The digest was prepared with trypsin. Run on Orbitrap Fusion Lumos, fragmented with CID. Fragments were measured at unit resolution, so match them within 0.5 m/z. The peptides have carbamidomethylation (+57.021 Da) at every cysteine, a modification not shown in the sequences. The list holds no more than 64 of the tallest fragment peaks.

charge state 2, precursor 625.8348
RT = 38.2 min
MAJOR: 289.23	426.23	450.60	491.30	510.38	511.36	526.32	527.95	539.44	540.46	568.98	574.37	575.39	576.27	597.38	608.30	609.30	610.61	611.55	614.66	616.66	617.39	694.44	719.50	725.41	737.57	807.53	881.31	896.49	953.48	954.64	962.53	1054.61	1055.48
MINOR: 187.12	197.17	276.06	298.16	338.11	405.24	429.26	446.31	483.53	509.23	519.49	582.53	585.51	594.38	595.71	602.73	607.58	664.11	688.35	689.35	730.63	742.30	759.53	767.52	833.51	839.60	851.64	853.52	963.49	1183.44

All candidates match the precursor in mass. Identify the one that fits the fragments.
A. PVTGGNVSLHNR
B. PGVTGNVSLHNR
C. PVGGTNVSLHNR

Best fit: A
b and y ions matched in the spectrum: 13 for A, 8 for B and 10 for C.

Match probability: 0.99
What each peak is:
y2: 289.23
y3: 426.23
y4: 539.44
y6: 725.41
y7: 839.60
y8: 896.49
y9: 953.48
y10: 1054.61
y10^2: 527.95
b2: 197.17
b3: 298.16
b6: 526.32
b10: 962.53
b6-17: 509.23
b8-18: 694.44
b9-18: 807.53
a7: 597.38
b7-17 or y5-18: 608.30
prec-18^2: 616.66
y9 M+1: 954.64
b10 M+1: 963.49
y10 M+1: 1055.48